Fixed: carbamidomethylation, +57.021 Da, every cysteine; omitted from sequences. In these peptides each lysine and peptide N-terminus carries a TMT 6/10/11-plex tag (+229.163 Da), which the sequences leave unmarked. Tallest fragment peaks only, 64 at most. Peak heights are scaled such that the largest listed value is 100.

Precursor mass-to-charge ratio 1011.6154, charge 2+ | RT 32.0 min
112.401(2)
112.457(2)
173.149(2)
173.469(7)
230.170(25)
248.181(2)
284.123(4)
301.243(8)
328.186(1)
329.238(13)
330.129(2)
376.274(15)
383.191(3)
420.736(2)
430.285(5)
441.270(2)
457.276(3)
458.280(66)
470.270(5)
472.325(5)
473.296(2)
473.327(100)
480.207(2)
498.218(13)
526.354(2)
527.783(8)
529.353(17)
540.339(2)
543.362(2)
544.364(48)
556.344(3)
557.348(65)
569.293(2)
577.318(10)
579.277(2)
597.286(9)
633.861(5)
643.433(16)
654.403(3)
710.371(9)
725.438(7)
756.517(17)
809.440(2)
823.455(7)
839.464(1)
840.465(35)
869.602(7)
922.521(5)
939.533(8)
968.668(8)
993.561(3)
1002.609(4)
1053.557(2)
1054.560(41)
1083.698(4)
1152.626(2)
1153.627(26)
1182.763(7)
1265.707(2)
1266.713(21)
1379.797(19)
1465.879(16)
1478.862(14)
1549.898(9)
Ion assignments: 376.274 = y1 +K, 473.327 = y2 +P, 544.364 = y3 +A, 643.433 = y4 +V, 756.517 = y5 +L, 869.602 = y6 +I, 968.668 = y7 +V, 1083.698 = y8 +D, 1182.763 = y9 +V, 1465.879 = y12 +PAD, 329.238 = b1 +V, 458.280 = b2 +E, 557.348 = b3 +V, 654.403 = b4 +P, 725.438 = b5 +A, 840.465 = b6 +D, 939.533 = b7 +V, 1054.560 = b8 +D, 1153.627 = b9 +V, 1266.713 = b10 +I, 1379.797 = b11 +L, 1478.862 = b12 +V, 1549.898 = b13 +A, 526.354 = y3-18, 301.243 = a1, 430.285 = a2, 529.353 = a3, 1002.609 = precursor-18^2, 284.123 = internal-PAD, 328.186 = internal-DVI, 330.129 = internal-DVD, 383.191 = internal-VPAD, 441.270 = internal-DVIL, 498.218 = internal-PADVD, 597.286 = internal-PADVDV, 230.170 = tag ion
ID: VEVPADVDVILVAPK
P(correct): 0.99
Mods: only the fixed ones | Molecular formula: C88[13C]8H162N18[15N]2O26 | Monoisotopic mass: 2021.2178 Da | Error: -0.8 ppm | Cleavages seen: 14 of 14 | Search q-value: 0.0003 | From protein: Ketol-acid reductoisomerase, mitochondrial (CTHT_0051680, G0SDG3) | Position in protein: 192-206 | Organism: Chaetomium thermophilum | Observed mass: 2021.216 Da

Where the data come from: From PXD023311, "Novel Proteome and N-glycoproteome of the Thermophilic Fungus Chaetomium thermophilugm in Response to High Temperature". The sample under study is from Thermochaetoides thermophila. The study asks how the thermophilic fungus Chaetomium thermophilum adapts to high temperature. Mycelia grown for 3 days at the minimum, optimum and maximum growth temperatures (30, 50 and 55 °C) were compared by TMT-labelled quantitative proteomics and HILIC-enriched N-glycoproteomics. Recorded for this sample: strain: CGMCC 3.17990; material: mycelium; medium: CCM medium; time: 3 days growth; temperature: 30, 50 and 55 °C mixed in one TMT set; fraction: 1. The peptides come from proteins digested with trypsin. Acquired on Q Exactive Plus with HCD.